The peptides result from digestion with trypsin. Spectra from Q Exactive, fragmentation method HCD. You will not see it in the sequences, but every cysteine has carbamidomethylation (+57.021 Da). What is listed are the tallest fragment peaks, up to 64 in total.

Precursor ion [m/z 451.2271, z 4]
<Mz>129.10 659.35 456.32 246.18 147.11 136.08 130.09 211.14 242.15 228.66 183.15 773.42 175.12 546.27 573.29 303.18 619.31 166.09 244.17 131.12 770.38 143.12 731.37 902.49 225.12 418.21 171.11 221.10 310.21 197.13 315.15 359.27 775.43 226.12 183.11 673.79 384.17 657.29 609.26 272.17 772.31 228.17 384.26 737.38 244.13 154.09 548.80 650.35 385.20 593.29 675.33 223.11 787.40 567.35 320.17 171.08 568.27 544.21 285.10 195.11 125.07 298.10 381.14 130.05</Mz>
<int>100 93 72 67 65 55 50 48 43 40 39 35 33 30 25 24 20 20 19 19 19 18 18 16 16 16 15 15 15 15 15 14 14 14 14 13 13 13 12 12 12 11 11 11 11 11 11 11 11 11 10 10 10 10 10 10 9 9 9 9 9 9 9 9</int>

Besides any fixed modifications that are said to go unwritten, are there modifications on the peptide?
Yes. Modification entry: oxidation on M2.

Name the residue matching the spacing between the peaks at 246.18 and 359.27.
They sit 113.09 apart, and that matches leucine or isoleucine (L/I) (residue mass 113.08).

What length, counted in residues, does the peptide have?
15 residues in total.

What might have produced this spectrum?
VM[+15.9949]HCLDKSTEEPIVK - 99%

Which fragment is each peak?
[(147.11, "y1"), (246.18, "y2"), (359.27, "y3"), (456.32, "y4"), (228.66, "y4^2"), (902.49, "y8"), (568.27, "y14^3"), (384.17, "b3"), (544.21, "b4"), (657.29, "b5"), (772.31, "b6"), (609.26, "b10^2"), (673.79, "b11^2"), (129.10, "y1-H2O"), (130.09, "y1-NH3"), (228.17, "y2-H2O"), (567.35, "y5-H2O"), (183.11, "b2-CH4SO"), (320.17, "b3-CH4SO"), (593.29, "b5-CH4SO"), (310.21, "int. PIV")]
Further peaks fit a co-eluting peptide: IQLQDAGR (2+), giving y1 175.12, b2 242.15, y3 303.18, y4 418.21, y5 546.27, y6 659.35, y7 787.40